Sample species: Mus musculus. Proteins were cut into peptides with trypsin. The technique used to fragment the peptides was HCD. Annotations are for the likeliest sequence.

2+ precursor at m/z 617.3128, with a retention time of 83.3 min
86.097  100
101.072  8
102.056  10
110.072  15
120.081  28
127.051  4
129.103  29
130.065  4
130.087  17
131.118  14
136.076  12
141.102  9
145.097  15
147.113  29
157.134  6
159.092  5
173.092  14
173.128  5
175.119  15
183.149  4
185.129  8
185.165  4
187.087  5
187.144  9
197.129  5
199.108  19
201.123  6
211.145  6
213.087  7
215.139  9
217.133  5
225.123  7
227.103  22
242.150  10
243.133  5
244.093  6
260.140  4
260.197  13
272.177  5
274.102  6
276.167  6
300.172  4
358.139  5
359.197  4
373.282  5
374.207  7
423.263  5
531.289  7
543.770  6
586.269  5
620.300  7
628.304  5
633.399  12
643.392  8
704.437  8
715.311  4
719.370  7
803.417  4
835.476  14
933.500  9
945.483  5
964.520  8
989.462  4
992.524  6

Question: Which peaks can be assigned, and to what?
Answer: 147.11 [y1 +K] | 260.20 [y2 +L] | 423.26 [y3 +Y] | 633.40 [y5 +PL] | 704.44 [y6 +A] | 835.48 [y7 +M] | 964.52 [y8 +E] | 531.29 [y9++ +P] | 129.10 [y1-H2O] | 130.09 [y1-NH3] | 374.21 [int PLY] | 86.10 [immonium L/I] | 102.06 [immonium E] | 136.08 [immonium Y]

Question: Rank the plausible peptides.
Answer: GDPEMAPLYLK
How sure: near certain, 99%
Also possible: none in contention

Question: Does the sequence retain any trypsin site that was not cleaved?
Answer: Zero.

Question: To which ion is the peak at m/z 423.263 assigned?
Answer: The signal at m/z 423.263 corresponds to y3, namely the last 3 residues (YLK), charge 1+.